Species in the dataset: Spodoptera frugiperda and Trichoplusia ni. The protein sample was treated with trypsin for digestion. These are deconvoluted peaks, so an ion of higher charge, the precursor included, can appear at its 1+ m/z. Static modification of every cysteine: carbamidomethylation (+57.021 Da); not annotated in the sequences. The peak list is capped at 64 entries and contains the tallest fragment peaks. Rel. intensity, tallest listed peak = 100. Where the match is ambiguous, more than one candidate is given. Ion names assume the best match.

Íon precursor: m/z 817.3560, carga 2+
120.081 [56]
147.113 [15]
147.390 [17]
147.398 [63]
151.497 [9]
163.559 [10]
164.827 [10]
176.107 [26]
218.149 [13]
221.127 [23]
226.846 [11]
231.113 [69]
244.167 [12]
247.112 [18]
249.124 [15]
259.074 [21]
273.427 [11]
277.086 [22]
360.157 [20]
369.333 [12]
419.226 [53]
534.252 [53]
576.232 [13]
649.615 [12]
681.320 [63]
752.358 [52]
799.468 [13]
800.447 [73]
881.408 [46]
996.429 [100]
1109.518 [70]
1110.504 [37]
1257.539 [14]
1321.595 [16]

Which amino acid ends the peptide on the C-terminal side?
The residue is lysine (K).

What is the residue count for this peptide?
14 amino acid residues.

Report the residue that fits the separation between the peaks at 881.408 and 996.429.
gap=115.021; residue=aspartate (D); residue mass=115.027

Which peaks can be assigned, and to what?
120.081 [Imm-F]; 147.113 [y1]; 218.149 [y2]; 221.127 [a2]; 231.113 [b2-H2O]; 249.124 [b2]; 259.074 [int. EM[Oxidation]-H2O]; 277.086 [int. EM[Oxidation]]; 360.157 [b3-H2O]; 419.226 [y4]; 534.252 [y5]; 681.320 [y6]; 752.358 [y7]; 881.408 [y8]; 996.429 [y9]; 1109.518 [y10]; 1321.595 [y12-CH4SO]

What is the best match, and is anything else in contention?
FTEM[Oxidation]LDEAFDNSAK [very strong, 99%]

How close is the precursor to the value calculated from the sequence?
With a calculated m/z of 817.3562, the error comes to -0.2 ppm.

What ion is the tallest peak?
The ion at m/z 996.429 is y9, corresponding to the last 9 residues (DEAFDNSAK), charge 1+.

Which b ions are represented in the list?
b2.